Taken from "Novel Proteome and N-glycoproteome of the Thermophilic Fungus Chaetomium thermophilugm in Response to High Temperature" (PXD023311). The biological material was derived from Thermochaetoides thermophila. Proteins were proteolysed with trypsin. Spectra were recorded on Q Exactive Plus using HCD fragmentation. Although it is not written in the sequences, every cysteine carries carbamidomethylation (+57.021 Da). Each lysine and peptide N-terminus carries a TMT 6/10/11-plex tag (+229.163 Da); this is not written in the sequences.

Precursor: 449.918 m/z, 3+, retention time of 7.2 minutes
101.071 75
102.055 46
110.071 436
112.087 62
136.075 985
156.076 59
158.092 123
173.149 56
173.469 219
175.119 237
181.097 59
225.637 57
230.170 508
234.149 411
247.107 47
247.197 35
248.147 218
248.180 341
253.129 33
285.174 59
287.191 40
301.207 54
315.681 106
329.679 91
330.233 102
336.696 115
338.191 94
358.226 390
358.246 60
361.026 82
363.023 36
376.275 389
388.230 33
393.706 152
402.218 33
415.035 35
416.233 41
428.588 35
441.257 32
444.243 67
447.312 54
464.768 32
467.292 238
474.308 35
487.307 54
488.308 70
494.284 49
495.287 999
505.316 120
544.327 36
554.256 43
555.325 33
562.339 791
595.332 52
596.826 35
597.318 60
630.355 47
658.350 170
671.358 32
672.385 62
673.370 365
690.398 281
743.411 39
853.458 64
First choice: QHYQGEK, high, 99%
Backbone bonds with an ion: 6 of 6; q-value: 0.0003; Organism: Chaetomium thermophilum; Measured neutral mass: 1346.732 Da; Residues the ladder does not order: none
Peaks accounted for: y1 (376.275); y2 (505.316); y3 (562.339); y4 (690.398); y5 (853.458); b1 (358.226); b2 (495.287); b2^2 (248.147); b3 (658.350); b3^2 (329.679); b4^2 (393.706); y2-H2O (487.307); y3-H2O (544.327); y4-H2O (672.385); y4-NH3 (673.370); y4-H2O^2 (336.696); a1 (330.233); a2 (467.292); a3 (630.355); precursor-NH3^3 (444.243); imm Q (101.071); imm E (102.055); imm H (110.071); imm Y (136.075); tag ion (230.170)